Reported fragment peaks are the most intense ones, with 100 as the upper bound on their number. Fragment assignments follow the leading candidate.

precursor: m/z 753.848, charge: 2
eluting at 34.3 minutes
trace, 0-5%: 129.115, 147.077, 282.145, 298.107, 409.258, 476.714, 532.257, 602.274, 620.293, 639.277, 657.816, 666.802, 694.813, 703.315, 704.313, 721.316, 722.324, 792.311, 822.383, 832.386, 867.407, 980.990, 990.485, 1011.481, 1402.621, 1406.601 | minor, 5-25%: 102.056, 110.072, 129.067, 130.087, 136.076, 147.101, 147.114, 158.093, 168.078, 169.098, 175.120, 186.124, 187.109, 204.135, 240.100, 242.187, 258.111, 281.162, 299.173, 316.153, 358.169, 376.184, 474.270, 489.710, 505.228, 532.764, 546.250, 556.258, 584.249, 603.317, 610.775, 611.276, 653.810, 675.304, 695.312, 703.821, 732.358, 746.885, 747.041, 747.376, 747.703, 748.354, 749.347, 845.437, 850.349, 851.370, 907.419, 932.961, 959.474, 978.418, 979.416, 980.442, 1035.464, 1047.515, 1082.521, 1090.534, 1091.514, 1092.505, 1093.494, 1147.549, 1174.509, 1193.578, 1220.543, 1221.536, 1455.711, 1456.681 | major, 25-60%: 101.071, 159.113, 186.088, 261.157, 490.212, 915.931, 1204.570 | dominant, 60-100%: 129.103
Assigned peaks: 175.120: y1 +R, 474.270: y4 +VAE, 603.317: y5 +E, 732.358: y6 +E, 845.437: y7 +I, 959.474: y8 +N, 1090.534: y9 +M, 1147.549: y10 +G, 1204.570: y11 +G, 158.093: y1-NH3, 358.169: y3-NH3, 657.816: y12-H2O^2, 1402.621: y13-NH3, 147.077: a2, 101.071: imm(Q), 102.056: imm(E), 129.115: imm(R)
Assignment: SSQGGMNIEEVAER
Conf.: 0.90
Chemical formula: C59H99N19O25S
Calculated mass: 1505.6780 Da
Matched intensity: 18%
Bond coverage: 9 of 13
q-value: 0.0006
Protein match: Succinate--CoA ligase [ADP-forming] subunit beta, mitochondrial (LSC2, P53312)
Protein positions: 163-176
Organism: Saccharomyces cerevisiae
Cleavage: one end was not made by the enzyme

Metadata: The biological source of the sample is Saccharomyces cerevisiae. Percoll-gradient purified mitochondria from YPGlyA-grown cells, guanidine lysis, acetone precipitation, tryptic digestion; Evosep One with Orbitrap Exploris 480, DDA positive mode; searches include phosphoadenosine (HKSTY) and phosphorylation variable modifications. The sample: material: mitochondria; genotype: wild type; method: Orbitrap Exploris 480, DDA positive mode. Peptides were generated by digestion with trypsin. Precursors were fragmented using HCD.